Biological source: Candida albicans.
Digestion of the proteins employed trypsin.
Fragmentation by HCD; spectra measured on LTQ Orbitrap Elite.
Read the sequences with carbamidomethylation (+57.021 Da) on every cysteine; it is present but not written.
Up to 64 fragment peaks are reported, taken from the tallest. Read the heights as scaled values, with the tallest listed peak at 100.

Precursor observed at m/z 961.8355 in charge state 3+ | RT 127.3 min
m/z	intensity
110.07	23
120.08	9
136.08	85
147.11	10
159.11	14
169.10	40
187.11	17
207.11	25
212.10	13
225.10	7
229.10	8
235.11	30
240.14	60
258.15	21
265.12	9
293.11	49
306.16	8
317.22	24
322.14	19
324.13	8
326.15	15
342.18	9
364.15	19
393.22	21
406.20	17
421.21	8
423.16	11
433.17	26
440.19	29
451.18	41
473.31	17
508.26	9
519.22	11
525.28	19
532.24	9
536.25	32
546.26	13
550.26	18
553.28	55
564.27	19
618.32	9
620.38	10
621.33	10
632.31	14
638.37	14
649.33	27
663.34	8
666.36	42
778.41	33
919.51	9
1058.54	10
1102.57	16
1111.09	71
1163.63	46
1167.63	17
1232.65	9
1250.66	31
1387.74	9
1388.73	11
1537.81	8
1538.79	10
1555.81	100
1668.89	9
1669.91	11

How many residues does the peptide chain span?
Residue count: 27.

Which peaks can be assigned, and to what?
110.07 → imm H
120.08 → imm F
136.08 → imm Y
147.11 → y1
159.11 → y3^2+
169.10 → b2-H2O
187.11 → b2
207.11 → internal AY-CO
212.10 → internal PN
225.10 → internal HS
229.10 → internal NN
235.11 → internal AY
240.14 → b3-H2O
258.15 → b3
265.12 → internal YE-CO
293.11 → internal YE
306.16 → internal PAH
317.22 → y3
322.14 → internal SAY
326.15 → internal PNN
364.15 → internal AYE
406.20 → internal YEL
421.21 → b4
440.19 → internal PNNN
451.18 → internal SAYE
473.31 → y5
525.28 → y10-NH3^2+
532.24 → b5-H2O
550.26 → b5
553.28 → internal PNNNL
620.38 → y6
663.34 → b6
666.36 → internal PNNNLI
778.41 → y15^2+
919.51 → y9
1102.57 → y21-NH3^2+
1111.09 → y21^2+
1163.63 → y11
1167.63 → y22^2+
1232.65 → y12-H2O
1250.66 → y12
1537.81 → y15-H2O
1538.79 → y15-NH3
1555.81 → y15
1668.89 → y16

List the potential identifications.
1. VSAYELPNNNLIPAHSPFGNQFGVGIK | confident, 99%

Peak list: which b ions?
b2, b3, b4, b5 and b6.

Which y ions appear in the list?
y1, y3, y5, y6, y9, y11, y12, y15, y16, y21 and y22.